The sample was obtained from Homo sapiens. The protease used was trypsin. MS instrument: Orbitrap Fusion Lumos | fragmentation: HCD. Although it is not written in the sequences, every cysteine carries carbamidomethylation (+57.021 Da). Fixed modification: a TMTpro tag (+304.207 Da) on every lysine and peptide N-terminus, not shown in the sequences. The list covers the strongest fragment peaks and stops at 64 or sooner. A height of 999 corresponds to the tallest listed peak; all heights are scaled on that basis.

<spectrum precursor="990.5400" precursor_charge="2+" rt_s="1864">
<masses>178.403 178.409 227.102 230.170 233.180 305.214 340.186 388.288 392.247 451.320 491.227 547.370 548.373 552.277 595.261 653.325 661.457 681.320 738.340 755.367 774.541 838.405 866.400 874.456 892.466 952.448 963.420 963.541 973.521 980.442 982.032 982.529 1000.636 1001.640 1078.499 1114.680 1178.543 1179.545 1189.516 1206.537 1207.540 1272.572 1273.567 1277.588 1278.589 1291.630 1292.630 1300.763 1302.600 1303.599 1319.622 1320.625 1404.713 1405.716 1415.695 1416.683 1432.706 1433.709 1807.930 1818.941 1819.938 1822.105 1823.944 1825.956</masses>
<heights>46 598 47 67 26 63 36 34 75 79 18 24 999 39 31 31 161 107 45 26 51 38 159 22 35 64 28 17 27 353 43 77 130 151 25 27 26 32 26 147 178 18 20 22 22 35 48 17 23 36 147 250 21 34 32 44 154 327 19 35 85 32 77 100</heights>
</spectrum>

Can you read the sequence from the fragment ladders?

Precursor m/z 990.5400 at 2+ works out to 1979.065 Da neutral mass.

We read the y series from the C-terminus, starting from water plus a proton (19.018):
y1 451.320: +432.302 = K(+304.21)
y2 548.373: +97.053 = P
y3 661.457: +113.084 = L/I
y4 774.541: +113.084 = L/I
y6 1000.636: +226.095 = a gap consistent with E + P
y7 1114.680: +114.044 = N
Last y ion to MH+: 865.39 = an unresolved gap

b series read N-terminus first; origin at a proton (1.007):
b1 392.247: +391.240 = S with the terminal +304.21
b2 552.277: +160.030 = C(+57.02)
b3 681.320: +129.043 = E
b4 738.340: +57.020 = G
b5 866.400: +128.060 = Q
b6 980.442: +114.042 = N
b8 1206.537: +226.095 = a gap consistent with E + P
b9 1319.622: +113.085 = L/I
b10 1432.706: +113.084 = L/I
From the last b ion to the whole peptide (MH+, less water): 529.36 = a gap consistent with K(+304.21) + P

So far the sequence reads SCEGQN[gap 226.095]LLPK, with masses in place of the unread parts. Read L as L or I.

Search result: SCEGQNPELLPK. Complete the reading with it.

226.095: PE, 226.095 by calculation
The whole peptide comes to 1979.064 Da, against 1979.065 measured.

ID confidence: confident
Peak annotations: {"227.102": "int PE", "305.214": "cleaved tag", "340.186": "int PEL", "392.247": "b_1", "451.320": "y_1", "548.373": "y_2", "552.277": "b_2", "653.325": "a_3", "661.457": "y_3", "681.320": "b_3", "738.340": "b_4", "774.541": "y_4", "838.405": "a_5", "866.400": "b_5", "952.448": "a_6", "963.420": "b_6-NH3", "980.442": "b_6", "982.032": "precursor-NH3^2", "982.529": "precursor-NH3^2+i", "1000.636": "y_6", "1001.640": "y_6+i", "1114.680": "y_7", "1178.543": "a_8", "1179.545": "a_8+i", "1189.516": "b_8-NH3", "1206.537": "b_8", "1207.540": "b_8+i", "1291.630": "a_9", "1292.630": "a_9+i", "1302.600": "b_9-NH3", "1303.599": "b_9-NH3+i", "1319.622": "b_9", "1404.713": "a_10", "1405.716": "a_10+i", "1432.706": "b_10"}